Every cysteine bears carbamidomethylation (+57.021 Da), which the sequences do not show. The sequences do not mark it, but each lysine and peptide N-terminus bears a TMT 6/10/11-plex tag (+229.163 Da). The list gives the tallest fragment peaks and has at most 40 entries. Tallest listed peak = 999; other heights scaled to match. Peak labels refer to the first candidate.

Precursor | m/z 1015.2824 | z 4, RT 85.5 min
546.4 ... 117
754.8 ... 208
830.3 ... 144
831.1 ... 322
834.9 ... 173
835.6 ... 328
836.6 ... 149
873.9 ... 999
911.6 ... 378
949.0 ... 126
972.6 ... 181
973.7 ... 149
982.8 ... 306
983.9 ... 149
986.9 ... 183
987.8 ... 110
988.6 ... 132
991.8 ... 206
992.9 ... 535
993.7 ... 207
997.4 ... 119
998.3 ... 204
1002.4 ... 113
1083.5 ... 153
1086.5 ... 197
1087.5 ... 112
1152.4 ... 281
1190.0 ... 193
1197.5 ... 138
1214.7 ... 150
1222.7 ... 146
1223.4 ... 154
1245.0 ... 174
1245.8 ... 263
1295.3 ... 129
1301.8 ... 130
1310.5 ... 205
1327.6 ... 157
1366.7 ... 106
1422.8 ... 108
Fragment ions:
834.9 → b11++
835.6 → y7
836.6 → y7 isotope
873.9 → b19+++
911.6 → b20+++
949.0 → b21+++ or y22-H2O+++
972.6 → y8
991.8 → b22+++
992.9 → y23+++
1083.5 → b8
1086.5 → y9
1087.5 → y9 isotope
1190.0 → b27+++
1214.7 → y10
1327.6 → y11
Top candidate: ACVIHGTDLKDFTSEQIDEILQNHTEIVFAR
Match confidence: 90%
Elemental formula: C173[13C]8H287N45[15N]2O56S
Precursor error: +0.5 ppm
Matched intensity: 48%
Backbone bonds with an ion: 9 of 30
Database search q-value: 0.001
Protein match: Sodium/potassium-transporting ATPase subunit alpha-3 (Atp1a3, Q6PIC6)
Residues: 652-682
Protein's organism: Mus musculus
Measured neutral mass: 4057.100 Da
Order taken from the database: A1-D8, L9-D11, F12-E19, T25-I27, V28-R31

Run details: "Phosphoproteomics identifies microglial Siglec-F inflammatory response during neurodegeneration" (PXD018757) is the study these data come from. The sample under study is from Mus musculus. Experimental condition: method: TMT labelled, phosphopeptide enrichment, LC-MS/MS. Proteins were cut into peptides with trypsin. Ions fragmented via CID. The fragment scans are low resolution (about ±0.5 m/z).